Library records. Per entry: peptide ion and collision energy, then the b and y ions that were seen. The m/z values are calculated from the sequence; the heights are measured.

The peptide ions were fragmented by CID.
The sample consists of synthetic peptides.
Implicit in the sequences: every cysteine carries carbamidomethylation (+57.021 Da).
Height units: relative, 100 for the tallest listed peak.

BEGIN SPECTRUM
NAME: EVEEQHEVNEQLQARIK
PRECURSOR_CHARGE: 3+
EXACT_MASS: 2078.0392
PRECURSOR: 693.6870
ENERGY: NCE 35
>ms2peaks
mass=208.653;height=1 y3²⁺
mass=229.118;height=3 b2
mass=244.171;height=5 y4²⁺
mass=260.197;height=5 y2
mass=308.200;height=3 y5²⁺
mass=358.161;height=3 b3
mass=416.298;height=10 y3
mass=428.772;height=22 y7²⁺
mass=441.185;height=12 b7²⁺
mass=487.203;height=29 b4
mass=487.335;height=29 y4
mass=493.293;height=21 y8²⁺
mass=550.315;height=24 y9²⁺
mass=599.849;height=21 y10²⁺
mass=615.262;height=43 b5
mass=615.394;height=43 y5
mass=664.370;height=42 y11²⁺
mass=676.292;height=100 b11²⁺
mass=728.478;height=25 y6
mass=732.834;height=82 b12²⁺
mass=732.900;height=82 y12²⁺
mass=752.321;height=5 b6
mass=796.929;height=52 y13²⁺
mass=832.382;height=5 b14²⁺
mass=856.536;height=13 y7
mass=861.450;height=47 y14²⁺
mass=881.364;height=5 b7
mass=910.432;height=6 b15²⁺
mass=925.971;height=97 y15²⁺
mass=966.974;height=9 b16²⁺
mass=975.506;height=3 y16²⁺
mass=980.432;height=8 b8
mass=985.579;height=6 y8
mass=1094.475;height=2 b9
mass=1099.622;height=6 y9
mass=1198.690;height=1 y10
mass=1223.517;height=5 b10
mass=1351.576;height=1 b11
mass=1464.660;height=1 b12
mass=1464.792;height=1 y12
END SPECTRUM

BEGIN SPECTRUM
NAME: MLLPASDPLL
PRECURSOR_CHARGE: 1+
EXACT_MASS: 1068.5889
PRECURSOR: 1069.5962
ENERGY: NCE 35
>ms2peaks
mass=342.239;height=4 y3
mass=358.216;height=1 b3
mass=455.269;height=3 b4
mass=457.266;height=2 y4
mass=526.306;height=4 b5
mass=544.298;height=1 y5
mass=613.338;height=5 b6
mass=615.335;height=3 y6
mass=712.388;height=100 y7
mass=728.365;height=34 b7
mass=825.417;height=46 b8
mass=825.472;height=46 y8
mass=938.502;height=49 b9
mass=938.556;height=49 y9
END SPECTRUM

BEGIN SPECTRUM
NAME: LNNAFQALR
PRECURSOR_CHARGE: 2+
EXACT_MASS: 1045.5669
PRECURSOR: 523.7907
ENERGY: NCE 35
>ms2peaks
mass=175.119;height=14 y1
mass=228.134;height=39 b2
mass=244.153;height=1 y4²⁺
mass=288.203;height=16 y2
mass=317.687;height=1 y5²⁺
mass=342.177;height=13 b3
mass=359.240;height=31 y3
mass=410.227;height=8 y7²⁺
mass=413.214;height=40 b4
mass=467.249;height=14 y8²⁺
mass=487.299;height=40 y4
mass=560.283;height=11 b5
mass=634.367;height=100 y5
mass=688.341;height=8 b6
mass=705.404;height=39 y6
mass=759.378;height=6 b7
mass=819.447;height=86 y7
mass=872.462;height=9 b8
mass=933.490;height=5 y8
END SPECTRUM

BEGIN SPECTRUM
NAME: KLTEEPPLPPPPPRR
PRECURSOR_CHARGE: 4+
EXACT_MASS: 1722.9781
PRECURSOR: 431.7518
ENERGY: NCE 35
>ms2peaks
mass=143.429;height=1 y3³⁺
mass=166.114;height=1 y2²⁺
mass=172.121;height=1 b3²⁺
mass=175.119;height=4 y1
mass=175.780;height=1 y4³⁺
mass=208.131;height=1 y5³⁺
mass=236.642;height=1 b4²⁺
mass=240.482;height=1 y6³⁺
mass=242.186;height=1 b2
mass=263.166;height=1 y4²⁺
mass=272.833;height=31 y7³⁺
mass=301.163;height=1 b5²⁺
mass=310.527;height=1 y8³⁺
mass=311.693;height=3 y5²⁺
mass=342.878;height=7 y9³⁺
mass=343.234;height=7 b3
mass=349.690;height=6 b6²⁺
mass=360.219;height=12 y6²⁺
mass=375.229;height=33 y10³⁺
mass=398.216;height=26 b7²⁺
mass=408.746;height=100 y7²⁺
mass=428.273;height=1 y3
mass=454.758;height=20 b8²⁺
mass=461.258;height=1 y12³⁺
mass=465.288;height=5 y8²⁺
mass=472.277;height=4 b4
mass=494.940;height=2 y13³⁺
mass=503.284;height=4 b9²⁺
mass=513.814;height=18 y9²⁺
mass=517.296;height=1 b14³⁺
mass=525.326;height=1 y4
mass=532.635;height=5 y14³⁺
mass=562.340;height=4 y10²⁺
mass=600.337;height=1 b11²⁺
mass=601.319;height=11 b5
mass=622.378;height=1 y5
mass=691.383;height=1 y12²⁺
mass=698.372;height=11 b6
mass=719.431;height=1 y6
mass=741.907;height=1 y13²⁺
mass=775.440;height=1 b14²⁺
mass=795.425;height=1 b7
mass=798.449;height=1 y14²⁺
mass=816.484;height=1 y7
mass=908.509;height=5 b8
mass=1026.621;height=1 y9
mass=1102.614;height=1 b10
END SPECTRUM

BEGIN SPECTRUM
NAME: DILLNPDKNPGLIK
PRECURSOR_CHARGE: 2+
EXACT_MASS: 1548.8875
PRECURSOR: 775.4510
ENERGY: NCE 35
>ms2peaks
mass=229.118;height=6 b2
mass=260.197;height=4 y2
mass=342.202;height=25 b3
mass=373.281;height=1 y3
mass=385.250;height=1 y7²⁺
mass=430.302;height=2 y4
mass=442.764;height=1 y8²⁺
mass=455.256;height=11 b8²⁺
mass=455.286;height=11 b4
mass=491.290;height=9 y9²⁺
mass=512.277;height=1 b9²⁺
mass=527.355;height=24 y5
mass=548.311;height=11 y10²⁺
mass=560.803;height=1 b10²⁺
mass=569.329;height=8 b5
mass=589.314;height=8 b11²⁺
mass=604.854;height=15 y11²⁺
mass=641.398;height=13 y6
mass=645.856;height=6 b12²⁺
mass=661.396;height=18 y12²⁺
mass=666.382;height=2 b6
mass=702.398;height=2 b13²⁺
mass=717.938;height=22 y13²⁺
mass=769.493;height=4 y7
mass=781.409;height=1 b7
mass=884.520;height=5 y8
mass=909.504;height=2 b8
mass=981.573;height=100 y9
mass=1023.547;height=12 b9
mass=1095.616;height=43 y10
mass=1120.600;height=1 b10
mass=1177.621;height=7 b11
mass=1208.700;height=10 y11
mass=1290.705;height=14 b12
mass=1321.784;height=2 y12
mass=1403.789;height=8 b13
END SPECTRUM